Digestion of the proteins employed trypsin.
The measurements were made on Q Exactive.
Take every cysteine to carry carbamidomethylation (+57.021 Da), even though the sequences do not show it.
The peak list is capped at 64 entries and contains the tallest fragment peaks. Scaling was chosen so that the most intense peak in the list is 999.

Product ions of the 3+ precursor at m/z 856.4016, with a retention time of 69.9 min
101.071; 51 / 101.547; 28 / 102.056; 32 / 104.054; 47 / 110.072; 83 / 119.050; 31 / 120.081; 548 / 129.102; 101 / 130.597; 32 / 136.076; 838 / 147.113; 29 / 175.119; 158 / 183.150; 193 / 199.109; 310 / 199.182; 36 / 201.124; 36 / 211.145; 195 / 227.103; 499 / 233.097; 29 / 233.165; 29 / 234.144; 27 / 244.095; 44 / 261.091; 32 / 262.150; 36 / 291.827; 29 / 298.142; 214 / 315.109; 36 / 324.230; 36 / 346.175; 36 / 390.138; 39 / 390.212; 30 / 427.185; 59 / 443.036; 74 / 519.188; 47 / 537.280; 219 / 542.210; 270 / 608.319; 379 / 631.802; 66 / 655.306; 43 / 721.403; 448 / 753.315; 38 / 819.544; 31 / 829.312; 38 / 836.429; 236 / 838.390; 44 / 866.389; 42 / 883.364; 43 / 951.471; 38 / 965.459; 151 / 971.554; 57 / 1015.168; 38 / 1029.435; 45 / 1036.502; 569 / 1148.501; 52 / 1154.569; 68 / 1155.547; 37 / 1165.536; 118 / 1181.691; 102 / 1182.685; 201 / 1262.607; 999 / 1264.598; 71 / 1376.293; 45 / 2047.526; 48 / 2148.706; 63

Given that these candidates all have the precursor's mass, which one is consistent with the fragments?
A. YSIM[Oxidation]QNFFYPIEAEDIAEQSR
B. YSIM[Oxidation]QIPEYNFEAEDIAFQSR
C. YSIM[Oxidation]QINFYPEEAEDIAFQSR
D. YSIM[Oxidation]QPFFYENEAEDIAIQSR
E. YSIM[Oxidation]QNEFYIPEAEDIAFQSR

It's E: YSIM[Oxidation]QNEFYIPEAEDIAFQSR. Matched b and y fragment ions: 4 for A, 10 for B, 10 for C, 3 for D and 14 for E.

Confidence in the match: very high
Peaks accounted for: 101.071 = immonium Q | 102.056 = immonium E | 104.054 = immonium M | 120.081 = immonium F | 136.076 = immonium Y | 175.119 = y(1) | 183.150 = internal IP-CO | 199.109 = internal PE-CO | 201.124 = internal SI | 211.145 = internal IP | 227.103 = internal PE | 233.097 = b(2)-H2O | 244.095 = internal NE | 262.150 = y(2) | 298.142 = internal PEA | 346.175 = b(3)-H2O | 390.212 = y(3) | 427.185 = internal PEAE | 519.188 = internal M[Oxidation]QNE | 537.280 = y(4) | 542.210 = internal PEAED | 608.319 = y(5) | 631.802 = y(11)^2+ | 721.403 = y(6) | 753.315 = b(6) | 836.429 = y(7) | 965.459 = y(8) | 1029.435 = b(8) | 1036.502 = y(9) | 1148.501 = y(10)-NH3 | 1165.536 = y(10) | 1262.607 = y(11)